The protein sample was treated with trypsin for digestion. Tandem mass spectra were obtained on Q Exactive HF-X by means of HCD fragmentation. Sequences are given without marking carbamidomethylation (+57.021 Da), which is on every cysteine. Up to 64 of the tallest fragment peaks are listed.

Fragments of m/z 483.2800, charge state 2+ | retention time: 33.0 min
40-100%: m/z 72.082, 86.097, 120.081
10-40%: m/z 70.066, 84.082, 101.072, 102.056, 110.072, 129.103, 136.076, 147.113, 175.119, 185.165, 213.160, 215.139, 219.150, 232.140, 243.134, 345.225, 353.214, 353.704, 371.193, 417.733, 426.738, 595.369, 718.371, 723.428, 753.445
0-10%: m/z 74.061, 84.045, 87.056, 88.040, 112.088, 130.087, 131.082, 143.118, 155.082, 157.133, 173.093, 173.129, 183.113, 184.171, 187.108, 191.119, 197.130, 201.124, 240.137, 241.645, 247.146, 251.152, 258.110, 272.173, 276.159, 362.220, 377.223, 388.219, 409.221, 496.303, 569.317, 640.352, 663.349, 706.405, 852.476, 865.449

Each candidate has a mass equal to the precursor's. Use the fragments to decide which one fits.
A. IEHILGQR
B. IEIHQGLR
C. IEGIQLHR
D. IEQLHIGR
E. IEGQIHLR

Option D.

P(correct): 99%
Interpreted peaks: y1 +R = 175.119; y2 +G = 232.140; y3 +I = 345.225; y4^2 +H = 241.645; y5 +L = 595.369; y6 +Q = 723.428; y6^2 = 362.220; y7 +E = 852.476; y7^2 = 426.738; b2 +IE = 243.134; b3 +Q = 371.193; y6-17 = 706.405; y6-17^2 = 353.704; y7-18^2 = 417.733; a2 = 215.139; imm E-18 = 84.045; imm L/I = 86.097; imm Q = 101.072; imm E = 102.056; imm H = 110.072; imm R-17 = 112.088